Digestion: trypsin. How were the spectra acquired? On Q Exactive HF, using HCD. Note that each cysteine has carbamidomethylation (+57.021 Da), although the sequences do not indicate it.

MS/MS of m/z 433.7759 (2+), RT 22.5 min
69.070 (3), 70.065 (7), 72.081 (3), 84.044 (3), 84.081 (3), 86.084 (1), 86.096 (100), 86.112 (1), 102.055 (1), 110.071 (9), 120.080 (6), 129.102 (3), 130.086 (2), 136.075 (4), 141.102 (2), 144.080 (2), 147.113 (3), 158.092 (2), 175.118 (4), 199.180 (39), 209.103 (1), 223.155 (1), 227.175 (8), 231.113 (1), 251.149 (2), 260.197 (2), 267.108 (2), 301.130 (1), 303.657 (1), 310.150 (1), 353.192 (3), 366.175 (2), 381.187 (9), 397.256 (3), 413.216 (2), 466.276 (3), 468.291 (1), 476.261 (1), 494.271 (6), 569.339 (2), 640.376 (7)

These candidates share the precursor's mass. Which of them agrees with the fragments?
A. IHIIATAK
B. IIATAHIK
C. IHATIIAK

IIATAHIK, labeled B. b and y ions matched: 2 for A, 7 for B and 2 for C.

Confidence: 99%
Fragment assignments: 84.081 imm K-NH3 | 86.096 imm L/I | 110.071 imm H | 129.102 y1-H2O | 130.086 y1-NH3 | 147.113 y1 | 199.180 a2 | 209.103 int. AH | 223.155 int. HI-CO | 227.175 b2 | 251.149 int. HI | 260.197 y2 | 310.150 int. TAH | 381.187 int. ATAH | 397.256 y3 | 468.291 y4 | 569.339 y5 | 640.376 y6